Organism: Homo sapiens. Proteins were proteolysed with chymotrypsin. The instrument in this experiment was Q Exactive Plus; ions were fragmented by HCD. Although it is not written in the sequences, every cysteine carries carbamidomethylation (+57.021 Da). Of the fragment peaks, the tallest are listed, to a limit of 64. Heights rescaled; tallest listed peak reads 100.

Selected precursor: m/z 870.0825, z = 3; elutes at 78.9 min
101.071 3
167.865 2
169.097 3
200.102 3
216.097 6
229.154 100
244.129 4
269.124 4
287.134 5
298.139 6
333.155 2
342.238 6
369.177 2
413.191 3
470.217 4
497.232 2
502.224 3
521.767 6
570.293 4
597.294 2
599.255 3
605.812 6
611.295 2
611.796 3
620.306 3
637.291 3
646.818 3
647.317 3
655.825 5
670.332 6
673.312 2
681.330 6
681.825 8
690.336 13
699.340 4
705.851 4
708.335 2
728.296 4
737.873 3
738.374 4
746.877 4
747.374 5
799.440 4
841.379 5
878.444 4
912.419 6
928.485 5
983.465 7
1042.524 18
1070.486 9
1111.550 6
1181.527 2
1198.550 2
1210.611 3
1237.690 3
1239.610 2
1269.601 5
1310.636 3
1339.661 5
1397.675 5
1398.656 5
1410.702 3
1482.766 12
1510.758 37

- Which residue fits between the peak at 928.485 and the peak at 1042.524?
  It works out to 114.039, which fits asparagine (N) (residue mass 114.043).

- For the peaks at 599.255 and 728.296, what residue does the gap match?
  The two peaks differ by 129.041; this matches glutamate (E), residue mass 129.043.

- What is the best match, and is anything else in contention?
  SGQTGRVIENPAEAQSAALEEGHAW
Chance of being right: 0.99

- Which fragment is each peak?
  101.071 -> immonium Q | 298.139 -> int(PAE) | 369.177 -> int(PAEA) | 413.191 -> y3 | 470.217 -> y4 | 497.232 -> int(PAEAQ) | 521.767 -> b10++ | 570.293 -> b11++ | 597.294 -> b12-NH3++ | 599.255 -> y5 | 605.812 -> b12++ | 670.332 -> b13++ | 705.851 -> b14++ | 728.296 -> y6 | 799.440 -> b8 | 841.379 -> y7 | 912.419 -> y8 | 928.485 -> b9 | 983.465 -> y9 | 1042.524 -> b10 | 1070.486 -> y10 | 1181.527 -> y11-NH3 | 1198.550 -> y11 | 1210.611 -> b12 | 1269.601 -> y12 | 1339.661 -> b13 | 1410.702 -> b14
Probably co-isolated: TNANTPDRLQQASLPL, 2+, precursor 869.96. Ions: 216.097 -> b2 | 229.154 -> y2 | 287.134 -> b3 | 342.238 -> y3 | 502.224 -> b5 | 1111.550 -> b10 | 1237.690 -> y11 | 1239.610 -> b11 | 1310.636 -> b12 | 1397.675 -> b13 | 1510.758 -> b14